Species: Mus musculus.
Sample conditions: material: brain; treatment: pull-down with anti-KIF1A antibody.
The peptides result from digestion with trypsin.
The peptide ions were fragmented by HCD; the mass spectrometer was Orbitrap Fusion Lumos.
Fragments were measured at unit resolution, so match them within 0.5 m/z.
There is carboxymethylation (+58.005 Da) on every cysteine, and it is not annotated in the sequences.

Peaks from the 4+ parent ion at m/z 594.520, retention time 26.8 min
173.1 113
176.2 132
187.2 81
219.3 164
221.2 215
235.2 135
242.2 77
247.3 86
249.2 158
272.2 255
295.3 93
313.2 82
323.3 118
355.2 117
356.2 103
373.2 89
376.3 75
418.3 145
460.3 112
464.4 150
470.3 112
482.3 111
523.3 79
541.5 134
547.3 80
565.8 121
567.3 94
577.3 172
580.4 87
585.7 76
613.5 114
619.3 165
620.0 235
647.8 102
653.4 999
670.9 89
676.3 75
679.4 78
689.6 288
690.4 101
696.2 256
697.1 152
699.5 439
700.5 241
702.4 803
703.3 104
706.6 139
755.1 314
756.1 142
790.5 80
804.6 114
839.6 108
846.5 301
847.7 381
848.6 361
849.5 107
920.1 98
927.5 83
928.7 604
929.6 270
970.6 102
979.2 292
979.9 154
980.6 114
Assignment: GDVFTCSVMHEALHNHYTQK (prob. 0.99)
Modified residues: only the fixed ones; Molecular formula: C102H151N29O33S2; Measured neutral mass: 2374.051 Da; Order not fixed by the main ion series: G1-D2, H10-L13, H16-Y17, T18-K20
Fragment ions:
173.1 113 b2
176.2 132 none
187.2 81 none
219.3 164 none
221.2 215 none
235.2 135 none
242.2 77 none
247.3 86 none
249.2 158 none
272.2 255 b3
295.3 93 none
313.2 82 none
323.3 118 none
355.2 117 none
356.2 103 none
373.2 89 none
376.3 75 y3
418.3 145 none
460.3 112 none
464.4 150 y7^2
470.3 112 none
482.3 111 none
523.3 79 none
541.5 134 none
547.3 80 none
565.8 121 none
567.3 94 none
577.3 172 none
580.4 87 none
585.7 76 none
613.5 114 none
619.3 165 none
620.0 235 none
647.8 102 none
653.4 999 none
670.9 89 none
676.3 75 y5
679.4 78 none
689.6 288 y11^2
690.4 101 none
696.2 256 none
697.1 152 none
699.5 439 none
700.5 241 none
702.4 803 y17^3
703.3 104 none
706.6 139 none
755.1 314 y12^2
756.1 142 none
790.5 80 y6
804.6 114 y13^2
839.6 108 none
846.5 301 none
847.7 381 y14^2
848.6 361 none
849.5 107 none
920.1 98 none
927.5 83 y7
928.7 604 y15^2
929.6 270 none
970.6 102 none
979.2 292 y16^2
979.9 154 none
980.6 114 none